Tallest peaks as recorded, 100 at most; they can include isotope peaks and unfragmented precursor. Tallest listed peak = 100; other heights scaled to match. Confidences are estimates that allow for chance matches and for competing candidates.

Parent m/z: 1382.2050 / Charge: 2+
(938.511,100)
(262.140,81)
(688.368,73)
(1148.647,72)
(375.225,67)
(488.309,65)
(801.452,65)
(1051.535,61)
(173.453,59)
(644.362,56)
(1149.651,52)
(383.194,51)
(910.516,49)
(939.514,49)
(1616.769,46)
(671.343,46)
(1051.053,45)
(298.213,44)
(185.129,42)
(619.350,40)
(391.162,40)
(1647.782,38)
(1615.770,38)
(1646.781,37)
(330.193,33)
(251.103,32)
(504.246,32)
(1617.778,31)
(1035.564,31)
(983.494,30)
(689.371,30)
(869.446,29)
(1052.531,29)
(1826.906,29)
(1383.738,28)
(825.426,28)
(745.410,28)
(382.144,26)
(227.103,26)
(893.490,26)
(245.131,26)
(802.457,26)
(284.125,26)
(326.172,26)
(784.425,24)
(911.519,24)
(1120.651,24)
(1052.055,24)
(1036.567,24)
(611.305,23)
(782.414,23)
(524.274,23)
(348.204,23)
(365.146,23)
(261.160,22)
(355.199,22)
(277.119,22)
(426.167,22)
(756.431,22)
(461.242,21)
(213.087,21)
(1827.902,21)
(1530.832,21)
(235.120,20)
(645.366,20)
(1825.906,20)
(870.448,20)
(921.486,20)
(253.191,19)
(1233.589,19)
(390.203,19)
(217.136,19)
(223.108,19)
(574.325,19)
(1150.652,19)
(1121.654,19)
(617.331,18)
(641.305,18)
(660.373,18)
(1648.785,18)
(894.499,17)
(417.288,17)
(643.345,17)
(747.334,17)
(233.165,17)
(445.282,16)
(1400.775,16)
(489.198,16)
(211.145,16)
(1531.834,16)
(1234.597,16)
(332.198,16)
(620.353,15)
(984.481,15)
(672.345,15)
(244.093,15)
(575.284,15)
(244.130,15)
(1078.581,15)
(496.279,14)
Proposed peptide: LALFENIHPIPEGVSYNSYMLLDK
Estimated confidence: confident, 99%
Elemental formula: C128H195N29O37S; Calculated mass: 2762.3989 Da; Explained intensity: 62%; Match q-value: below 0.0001; Precursor neutral mass: 2762.395 Da; Stretches of unproven order: L1-A2, P11-V14, S15-Y16, D23-K24
Ions assigned: y2 = 262.140, y3 = 375.225, y4 = 488.309, y5 = 619.350, y6 = 782.414, y7 = 869.446, y8 = 983.494, y10 = 1233.589, y14 = 1615.770, y16 = 1825.906, b2 = 185.129, b3 = 298.213, b4 = 445.282, b5 = 574.325, b6 = 688.368, b7 = 801.452, b8 = 938.511, b9 = 1035.564, b10 = 1148.647, b14 = 1530.832, y2-H2O = 244.130, b6-NH3 = 671.343, b7-NH3 = 784.425, b8-NH3 = 921.486, a4 = 417.288, a6 = 660.373, a8 = 910.516, a10 = 1120.651, int PEG = 284.125, int ALF = 332.198, int IHP = 348.204, int SYN = 365.146, int SYM = 382.144, int PEGV = 383.194, int LFE = 390.203, int FEN = 391.162, int ALFE = 461.242, int LFEN = 504.246, y5 isotope = 620.353, b6-NH3 isotope = 672.345, b6 isotope = 689.371, b7 isotope = 802.457, y7 isotope = 870.448, a8 isotope = 911.519, b8 isotope = 939.514, b9 isotope = 1036.567, a10 isotope = 1121.654, b10 isotope = 1149.651, b10 2nd isotope = 1150.652, y10 isotope = 1234.597, b14 isotope = 1531.834, y14 isotope = 1616.769, y14 2nd isotope = 1617.778, y16 isotope = 1826.906, y16 2nd isotope = 1827.902

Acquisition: The sample was obtained from Fusobacterium nucleatum subsp. nucleatum ATCC 23726. The protease used was trypsin. Instrument used: Orbitrap Fusion. Fragmentation used: HCD.